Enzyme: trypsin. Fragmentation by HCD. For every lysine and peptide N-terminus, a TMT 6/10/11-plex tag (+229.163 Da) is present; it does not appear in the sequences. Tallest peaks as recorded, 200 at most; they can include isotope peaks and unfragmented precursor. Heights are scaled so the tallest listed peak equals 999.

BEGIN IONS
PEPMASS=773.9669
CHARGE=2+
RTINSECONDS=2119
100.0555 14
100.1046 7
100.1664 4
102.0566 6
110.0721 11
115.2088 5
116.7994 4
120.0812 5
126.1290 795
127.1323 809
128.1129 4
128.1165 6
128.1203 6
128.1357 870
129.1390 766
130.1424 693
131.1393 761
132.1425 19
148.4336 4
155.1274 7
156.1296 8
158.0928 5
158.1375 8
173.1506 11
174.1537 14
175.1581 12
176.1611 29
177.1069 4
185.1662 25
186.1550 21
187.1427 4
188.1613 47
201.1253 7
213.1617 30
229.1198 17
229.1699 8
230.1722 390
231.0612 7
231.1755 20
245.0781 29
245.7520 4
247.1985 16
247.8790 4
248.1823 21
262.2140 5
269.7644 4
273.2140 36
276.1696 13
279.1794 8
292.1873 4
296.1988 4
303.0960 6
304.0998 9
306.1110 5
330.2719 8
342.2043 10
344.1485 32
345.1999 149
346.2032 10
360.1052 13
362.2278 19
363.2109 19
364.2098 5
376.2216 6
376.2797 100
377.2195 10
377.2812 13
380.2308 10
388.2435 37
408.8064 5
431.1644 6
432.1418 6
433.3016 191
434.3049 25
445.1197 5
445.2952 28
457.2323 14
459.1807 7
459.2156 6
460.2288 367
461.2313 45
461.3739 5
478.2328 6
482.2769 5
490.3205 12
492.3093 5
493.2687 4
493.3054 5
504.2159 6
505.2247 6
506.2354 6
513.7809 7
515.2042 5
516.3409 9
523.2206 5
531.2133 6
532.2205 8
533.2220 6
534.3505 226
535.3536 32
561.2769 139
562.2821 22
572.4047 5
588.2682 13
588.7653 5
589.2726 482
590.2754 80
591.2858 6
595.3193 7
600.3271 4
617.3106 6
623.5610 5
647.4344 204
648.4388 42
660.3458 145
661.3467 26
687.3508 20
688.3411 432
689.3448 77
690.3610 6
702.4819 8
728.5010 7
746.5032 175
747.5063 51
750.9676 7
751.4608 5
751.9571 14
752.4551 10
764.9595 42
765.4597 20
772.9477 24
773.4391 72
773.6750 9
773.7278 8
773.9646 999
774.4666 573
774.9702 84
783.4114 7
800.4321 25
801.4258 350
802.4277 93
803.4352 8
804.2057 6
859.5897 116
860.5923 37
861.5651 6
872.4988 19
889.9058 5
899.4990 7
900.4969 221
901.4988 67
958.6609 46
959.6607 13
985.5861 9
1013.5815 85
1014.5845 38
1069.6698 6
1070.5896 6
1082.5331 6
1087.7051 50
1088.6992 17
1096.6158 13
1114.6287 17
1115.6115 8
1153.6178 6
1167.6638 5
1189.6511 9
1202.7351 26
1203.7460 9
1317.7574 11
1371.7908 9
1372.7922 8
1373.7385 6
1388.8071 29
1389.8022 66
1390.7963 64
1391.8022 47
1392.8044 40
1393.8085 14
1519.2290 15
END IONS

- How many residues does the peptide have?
  It contains 10 residues.

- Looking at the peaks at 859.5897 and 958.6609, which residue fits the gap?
  gap=99.0712; residue=valine (V); residue mass=99.0684

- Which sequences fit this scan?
  DDEVIVLTGK 0.99

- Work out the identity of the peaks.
  102.06 is immonium E | 126.13 is reporter ion | 127.13 is reporter ion | 128.14 is reporter ion | 129.14 is reporter ion | 130.14 is reporter ion | 131.14 is reporter ion | 132.14 is reporter ion 13C | 185.17 is internal-VI-28 | 201.13 is internal-EV-28 | 213.16 is internal-VI | 229.12 is internal-EV | 230.17 is intact tag | 231.18 is intact tag 13C | 245.08 is internal-DE | 342.20 is internal-EVI | 344.15 is internal-DEV | 345.20 is b(1) | 346.20 is b(1) 13C | 376.28 is y(1) | 377.28 is y(1) 13C | 433.30 is y(2) | 434.30 is y(2) 13C | 457.23 is internal-DEVI | 460.23 is b(2) | 461.23 is b(2) 13C | 516.34 is y(3)-18 | 534.35 is y(3) | 535.35 is y(3) 13C | 561.28 is a(3) | 562.28 is a(3) 13C | 589.27 is b(3) | 590.28 is b(3) 13C | 647.43 is y(4) | 648.44 is y(4) 13C | 660.35 is a(4) | 661.35 is a(4) 13C | 688.34 is b(4) | 689.34 is b(4) 13C | 728.50 is y(5)-18 | 746.50 is y(5) | 747.51 is y(5) 13C | 764.96 is precursor-18^2 | 765.46 is precursor-18^2 13C | 773.96 is precursor^2 | 774.47 is precursor^2 13C | 774.97 is precursor^2 13C2 | 783.41 is b(5)-18 | 801.43 is b(5) | 802.43 is b(5) 13C | 803.44 is b(5) 13C2 | 859.59 is y(6) | 860.59 is y(6) 13C | 872.50 is a(6) | 900.50 is b(6) | 901.50 is b(6) 13C | 958.66 is y(7) | 959.66 is y(7) 13C | 985.59 is a(7) | 1013.58 is b(7) | 1014.58 is b(7) 13C | 1087.71 is y(8) | 1088.70 is y(8) 13C | 1096.62 is b(8)-18 | 1114.63 is b(8) | 1202.74 is y(9) | 1203.75 is y(9) 13C

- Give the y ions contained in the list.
  y1, y2, y3, y4, y5, y6, y7, y8 and y9.

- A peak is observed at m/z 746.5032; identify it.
  m/z 746.5032 is labelled y(5), which refers to the last 5 residues (VLTGK), charge 1+.

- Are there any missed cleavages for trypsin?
  Zero missed sites.